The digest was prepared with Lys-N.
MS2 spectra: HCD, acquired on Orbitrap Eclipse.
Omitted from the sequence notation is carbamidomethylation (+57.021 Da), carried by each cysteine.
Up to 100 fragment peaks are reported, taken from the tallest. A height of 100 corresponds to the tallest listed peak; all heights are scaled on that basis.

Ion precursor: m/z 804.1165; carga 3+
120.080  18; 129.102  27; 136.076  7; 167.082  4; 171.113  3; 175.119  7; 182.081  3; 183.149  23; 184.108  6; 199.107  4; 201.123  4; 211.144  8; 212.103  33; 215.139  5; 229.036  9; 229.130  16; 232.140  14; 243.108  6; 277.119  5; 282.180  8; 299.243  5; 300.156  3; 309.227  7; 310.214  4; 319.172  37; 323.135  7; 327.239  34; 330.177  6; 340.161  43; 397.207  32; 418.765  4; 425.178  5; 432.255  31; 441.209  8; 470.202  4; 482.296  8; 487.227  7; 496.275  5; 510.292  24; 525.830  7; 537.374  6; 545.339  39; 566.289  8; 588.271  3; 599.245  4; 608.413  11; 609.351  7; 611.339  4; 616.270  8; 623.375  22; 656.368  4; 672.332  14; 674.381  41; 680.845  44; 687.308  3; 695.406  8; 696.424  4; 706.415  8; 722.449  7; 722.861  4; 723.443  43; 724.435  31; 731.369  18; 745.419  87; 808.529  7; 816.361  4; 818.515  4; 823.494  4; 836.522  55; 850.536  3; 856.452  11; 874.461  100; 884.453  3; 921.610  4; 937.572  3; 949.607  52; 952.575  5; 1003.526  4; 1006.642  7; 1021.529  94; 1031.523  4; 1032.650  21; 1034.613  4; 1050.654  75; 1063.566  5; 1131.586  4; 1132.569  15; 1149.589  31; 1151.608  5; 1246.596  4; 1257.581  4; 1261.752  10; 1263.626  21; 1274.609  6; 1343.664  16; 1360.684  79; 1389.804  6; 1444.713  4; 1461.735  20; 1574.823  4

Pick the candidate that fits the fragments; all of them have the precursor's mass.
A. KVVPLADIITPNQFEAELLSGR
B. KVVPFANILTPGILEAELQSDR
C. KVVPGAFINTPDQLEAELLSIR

Answer: A
Matched b and y ions by option: 28 for A, 2 for B and 3 for C.

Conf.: 99%
Peak identities:
| m/z | ion |
|---|---|
| 874.461 | y8 |
| 1021.529 | y9 |
| 745.419 | y7 |
| 1360.684 | y12 |
| 1050.654 | b10 |
| 836.522 | b8 |
| 949.607 | b9 |
| 680.845 | y12++ |
| 340.161 | internal-PNQ |
| 723.443 | b7 |
| 674.381 | y6 |
| 545.339 | y5 |
| 319.172 | y3 |
| 327.239 | b3 |
| 212.103 | internal-PN |
| 397.207 | internal-PLAD |
| 432.255 | y4 |
| 1149.589 | y10 |
| 510.292 | internal-PLADI |
| 623.375 | internal-PLADII |
| 1263.626 | y11 |
| 1032.650 | b10-H2O |
| 1461.735 | y13 |
| 120.080 | Imm-F |
| 731.369 | y13++ |
| 1343.664 | y12-NH3 |
| 1132.569 | y10-NH3 |
| 672.332 | y12-NH3++ |
| 232.140 | y2 |
| 608.413 | b6 |
| 856.452 | y8-H2O |
| 1261.752 | b12 |
| 566.289 | y10-H2O++ |
| 616.270 | internal-PNQFE |
| 695.406 | b13++ |
| 282.180 | internal-PLA |
| 706.415 | b7-NH3 |
| 441.209 | internal-TPNQ |
| 211.144 | b2-NH3 |
| 309.227 | b3-H2O |
| 525.830 | b10++ |
| 487.227 | internal-PNQF |
| 808.529 | a8 |
| 175.119 | y1 |
| 184.108 | internal-PN-CO |
| 243.108 | internal-NQ |
| 1389.804 | b13 |
| 537.374 | b5 |
| 299.243 | a3 |
| 215.139 | internal-IT |
| 277.119 | internal-FE |
| 1246.596 | y11-NH3 |
| 722.861 | y13-NH3++ |
| 921.610 | a9 |
| 310.214 | b3-NH3 |
| 201.123 | internal-LS |
| 1444.713 | y13-NH3 |
| 656.368 | y6-H2O |
| 1131.586 | y10-H2O |
| 418.765 | b8++ |
| 1574.823 | y14 |
| 199.107 | internal-TP |
| 818.515 | b8-H2O |
| 1003.526 | y9-H2O |
| 300.156 | internal-LAD |
| 687.308 | internal-PNQFEA |
| 171.113 | internal-TP-CO |